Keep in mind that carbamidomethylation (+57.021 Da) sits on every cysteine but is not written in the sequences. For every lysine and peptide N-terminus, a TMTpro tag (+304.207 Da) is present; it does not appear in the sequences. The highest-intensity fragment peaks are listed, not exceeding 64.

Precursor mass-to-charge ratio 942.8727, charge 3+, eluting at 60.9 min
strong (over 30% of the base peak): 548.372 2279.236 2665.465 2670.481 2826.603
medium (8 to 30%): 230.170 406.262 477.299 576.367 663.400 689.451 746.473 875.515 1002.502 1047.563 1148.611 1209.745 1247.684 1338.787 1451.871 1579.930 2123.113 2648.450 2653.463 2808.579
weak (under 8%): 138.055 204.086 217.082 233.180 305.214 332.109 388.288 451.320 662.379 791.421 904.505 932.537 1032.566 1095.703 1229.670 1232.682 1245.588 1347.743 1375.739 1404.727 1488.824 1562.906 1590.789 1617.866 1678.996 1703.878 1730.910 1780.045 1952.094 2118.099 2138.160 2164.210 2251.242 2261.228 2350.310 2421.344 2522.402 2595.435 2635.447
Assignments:
  451.32 y1 +K
  548.37 y2 +P
  663.40 y3 +D
  1095.70 y4 +K
  1209.75 y5 +N
  1338.79 y6 +E
  1451.87 y7 +L
  1579.93 y8 +Q
  1679.00 y9 +V
  1780.05 y10 +T
  1952.09 y12 +GD
  2138.16 y14 +GE
  2251.24 y15 +L
  2350.31 y16 +V
  2421.34 y17 +A
  406.26 b1 +T
  477.30 b2 +A
  576.37 b3 +V
  689.45 b4 +L
  746.47 b5 +G
  875.52 b6 +E
  932.54 b7 +G
  1047.56 b8 +D
  1148.61 b9 +T
  1247.68 b10 +V
  1375.74 b11 +Q
  1488.82 b12 +L
  1617.87 b13 +E
  2164.21 b15 +NK
  2279.24 b16 +D
  1562.91 y8-17
  1032.57 y13-17(2+)
  1229.67 b10-18
  2261.23 b16-18
  1347.74 a11
  2826.60 precursor
  217.08 internal DT
  662.38 internal NKD
  791.42 internal ENKD
  305.21 cleaved tag
Match: TAVLGEGDTVQLENKDPK - confident, 99%
Elemental formula: C105[13C]21H211N25[15N]6O40
Error: +0.2 ppm
Bonds covered: 17 of 17
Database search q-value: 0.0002
Protein: Pirin (Pir, Q5M827)
Position in protein: 217-234
Protein's organism: Rattus norvegicus

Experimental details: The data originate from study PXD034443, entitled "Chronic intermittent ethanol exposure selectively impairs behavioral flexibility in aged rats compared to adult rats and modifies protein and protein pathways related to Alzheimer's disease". The sample was sourced from Rattus norvegicus. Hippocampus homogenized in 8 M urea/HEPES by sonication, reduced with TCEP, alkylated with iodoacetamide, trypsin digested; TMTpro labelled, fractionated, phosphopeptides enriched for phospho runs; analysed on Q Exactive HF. The sample: material: hippocampus; time: young adult (8 weeks old at start); tmt mix: ethanol gavage and water gavage rats; fraction: 23. Digest: trypsin. The instrument was Q Exactive HF.